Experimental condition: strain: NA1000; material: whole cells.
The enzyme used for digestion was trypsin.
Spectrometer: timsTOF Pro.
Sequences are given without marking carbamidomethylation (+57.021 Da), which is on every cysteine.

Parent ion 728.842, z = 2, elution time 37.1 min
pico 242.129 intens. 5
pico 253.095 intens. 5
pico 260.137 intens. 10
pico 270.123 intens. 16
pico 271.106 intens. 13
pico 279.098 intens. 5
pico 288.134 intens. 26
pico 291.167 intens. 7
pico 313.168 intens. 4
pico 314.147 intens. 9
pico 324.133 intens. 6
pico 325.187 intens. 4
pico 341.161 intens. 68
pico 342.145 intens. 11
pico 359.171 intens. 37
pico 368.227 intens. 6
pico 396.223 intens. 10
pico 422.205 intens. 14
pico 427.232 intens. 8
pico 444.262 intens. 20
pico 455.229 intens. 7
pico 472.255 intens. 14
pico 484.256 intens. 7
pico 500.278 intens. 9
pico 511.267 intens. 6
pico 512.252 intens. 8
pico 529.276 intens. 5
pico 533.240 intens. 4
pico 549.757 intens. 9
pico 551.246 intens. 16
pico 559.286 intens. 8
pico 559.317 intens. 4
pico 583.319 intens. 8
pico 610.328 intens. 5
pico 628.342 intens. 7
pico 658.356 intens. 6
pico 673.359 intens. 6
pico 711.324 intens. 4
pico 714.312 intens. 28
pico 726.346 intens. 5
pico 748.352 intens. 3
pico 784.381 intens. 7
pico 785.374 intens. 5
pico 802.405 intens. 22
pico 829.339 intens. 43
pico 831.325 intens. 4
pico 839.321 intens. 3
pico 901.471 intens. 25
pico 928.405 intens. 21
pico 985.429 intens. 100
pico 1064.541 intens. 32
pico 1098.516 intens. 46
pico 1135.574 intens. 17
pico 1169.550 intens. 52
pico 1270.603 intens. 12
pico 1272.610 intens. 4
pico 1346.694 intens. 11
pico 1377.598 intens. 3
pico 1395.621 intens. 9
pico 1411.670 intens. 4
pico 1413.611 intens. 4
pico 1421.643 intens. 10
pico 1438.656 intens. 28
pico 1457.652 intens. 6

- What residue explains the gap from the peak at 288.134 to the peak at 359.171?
  Gap: 71.037 | Match: alanine (A) | Residue mass: 71.037

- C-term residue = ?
  Lysine (K).

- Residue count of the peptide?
  Peptide length = 13 residues.

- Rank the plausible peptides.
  {"WTALGVDYEMSGK": "very high"}

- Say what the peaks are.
  985.429 [y9], 341.161 [b3-H2O], 1169.550 [y11], 1098.516 [y10], 829.339 [y7], 359.171 [b3], 714.312 [y6], 288.134 [b2], 928.405 [y8], 444.262 [a4], 270.123 [b2-H2O], 551.246 [y5], 422.205 [y4], 472.255 [b4], 1270.603 [y12], 260.137 [a2], 549.757 [y10 2+], 628.342 [b6], 291.167 [y3], 511.267 [b5-H2O], 529.276 [b5], 279.098 [int DY], 610.328 [b6-H2O], 533.240 [y5-H2O]

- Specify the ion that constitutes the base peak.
  For m/z 985.429, the assignment is y9: the last 9 residues (GVDYEMSGK), charge 1+.

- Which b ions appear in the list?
  b2, b3, b4, b5 and b6.